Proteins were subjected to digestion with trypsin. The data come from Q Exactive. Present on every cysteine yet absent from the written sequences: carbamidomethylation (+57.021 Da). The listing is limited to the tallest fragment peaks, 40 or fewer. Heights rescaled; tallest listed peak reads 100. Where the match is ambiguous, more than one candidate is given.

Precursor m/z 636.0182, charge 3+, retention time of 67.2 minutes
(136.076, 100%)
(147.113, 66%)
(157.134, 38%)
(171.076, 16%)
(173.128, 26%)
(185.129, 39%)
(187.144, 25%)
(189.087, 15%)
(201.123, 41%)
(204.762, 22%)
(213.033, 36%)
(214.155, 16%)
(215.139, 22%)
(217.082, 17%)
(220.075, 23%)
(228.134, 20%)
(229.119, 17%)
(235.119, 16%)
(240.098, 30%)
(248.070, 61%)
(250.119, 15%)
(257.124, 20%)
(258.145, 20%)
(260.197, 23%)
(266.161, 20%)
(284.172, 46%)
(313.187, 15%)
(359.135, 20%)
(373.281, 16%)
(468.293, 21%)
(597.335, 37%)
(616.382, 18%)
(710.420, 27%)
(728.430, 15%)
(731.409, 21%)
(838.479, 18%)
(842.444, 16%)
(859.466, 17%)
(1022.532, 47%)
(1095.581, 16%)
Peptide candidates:
- LAQQGVTLEQQIEAIHK (secure, 99%)
Formula: C83H140N24O27 | Precursor mass error: +0.4 ppm | Bonds covered: 9 of 16 | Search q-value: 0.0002 | Precursor neutral mass: 1905.033 Da
Marked peaks: 147.113 y1 +K; 284.172 y2 +H; 468.293 y4 +AI; 710.420 y6 +IE; 838.479 y7 +Q; 1095.581 y9 +EQ; 185.129 b2 +LA; 313.187 b3 +Q; 597.335 b6 +QGV; 266.161 y2-H2O; 157.134 a2; 258.145 internal GVT